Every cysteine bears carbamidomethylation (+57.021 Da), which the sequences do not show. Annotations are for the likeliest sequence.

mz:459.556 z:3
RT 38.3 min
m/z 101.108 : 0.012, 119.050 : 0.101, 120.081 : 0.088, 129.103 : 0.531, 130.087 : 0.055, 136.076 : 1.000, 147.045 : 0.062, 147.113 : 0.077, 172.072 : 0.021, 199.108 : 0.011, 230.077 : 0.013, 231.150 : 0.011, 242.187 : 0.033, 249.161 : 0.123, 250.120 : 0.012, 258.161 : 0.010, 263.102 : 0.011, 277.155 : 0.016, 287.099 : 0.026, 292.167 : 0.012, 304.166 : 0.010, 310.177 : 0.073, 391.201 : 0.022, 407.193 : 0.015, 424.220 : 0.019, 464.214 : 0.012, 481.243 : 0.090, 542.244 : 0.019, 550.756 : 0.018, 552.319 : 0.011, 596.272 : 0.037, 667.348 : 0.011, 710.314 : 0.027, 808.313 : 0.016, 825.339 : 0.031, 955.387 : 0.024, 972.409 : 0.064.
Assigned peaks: 136.08 = immonium Y, 129.10 = y1-H2O+, 249.16 = a2+, 481.24 = y4+, 120.08 = immonium F, 147.11 = y1+, 310.18 = y2+, 972.41 = y8+, 130.09 = y1-NH3+, 596.27 = y5+, 242.19 = int. LK, 825.34 = y7+, 710.31 = y6+, 287.10 = int. NDG, 955.39 = y8-NH3+, 391.20 = b6++, 172.07 = int. GN, 542.24 = y9-NH3++, 424.22 = y3+, 550.76 = y9++, 277.16 = b2+, 808.31 = y7-NH3+, 407.19 = y3-NH3+, 230.08 = int. DN, 101.11 = immonium K, 292.17 = y2-H2O+, 464.21 = y4-NH3+, 552.32 = b4+, 667.35 = b5+, 263.10 = int. FD
Candidate sequences:
1. YLKFDNDGNYK (confidence 0.99)
Theoretical neutral mass: 1375.6408 Da
Matched intensity: 92%
Cleavages seen: 9 of 10
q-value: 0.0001
From protein: Hydrazine synthase subunit alpha (kuste2861, Q1Q0T2)
Protein positions: 623-633
Organism: Kuenenia stuttgartiensis

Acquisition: Species in the dataset: Candidatus Kuenenia stuttgartensis and Candidatus Brocadia sapporoensis. Sample details: material: enrichment culture biomass. The peptides come from proteins digested with trypsin. Precursors were fragmented using HCD; instrument: Q Exactive.